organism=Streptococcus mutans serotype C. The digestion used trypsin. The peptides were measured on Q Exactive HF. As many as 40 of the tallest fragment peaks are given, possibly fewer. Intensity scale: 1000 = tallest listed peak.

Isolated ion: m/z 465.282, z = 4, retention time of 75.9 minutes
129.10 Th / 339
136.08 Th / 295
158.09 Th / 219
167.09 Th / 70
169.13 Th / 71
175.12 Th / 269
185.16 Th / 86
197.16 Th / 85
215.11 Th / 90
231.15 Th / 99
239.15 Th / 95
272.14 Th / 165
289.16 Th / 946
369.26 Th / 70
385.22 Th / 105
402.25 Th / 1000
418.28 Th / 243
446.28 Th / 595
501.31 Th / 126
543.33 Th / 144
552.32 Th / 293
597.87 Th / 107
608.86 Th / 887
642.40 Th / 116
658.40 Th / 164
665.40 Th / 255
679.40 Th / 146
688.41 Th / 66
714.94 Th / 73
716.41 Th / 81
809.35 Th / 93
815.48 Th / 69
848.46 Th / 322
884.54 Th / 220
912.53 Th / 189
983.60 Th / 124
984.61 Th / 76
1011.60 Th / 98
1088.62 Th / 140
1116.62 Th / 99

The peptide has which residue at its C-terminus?
Arginine (R).

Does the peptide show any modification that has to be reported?
None to report.

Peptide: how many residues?
It contains 17 residues.

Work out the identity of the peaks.
136.08 imm(Y), 158.09 y(1)-NH3, 175.12 y(1), 215.11 y(2)-NH3, 272.14 y(3)-NH3, 289.16 y(3), 369.26 int. LVR, 385.22 y(4)-NH3, 402.25 y(4), 418.28 a(4), 446.28 b(4), 501.31 y(5), 543.33 b(5), 552.32 y(10)++, 597.87 b(11)++, 608.86 y(11)++, 642.40 b(6), 658.40 y(12)++, 679.40 b(12)++, 848.46 y(8)

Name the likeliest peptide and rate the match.
KIGFPVLVRPSYVLGGR
Confidence: near certain, 99%
Alternatives: -

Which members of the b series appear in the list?
b4, b5, b6, b11 and b12.

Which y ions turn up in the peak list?
y1, y3, y4, y5, y8, y10, y11 and y12.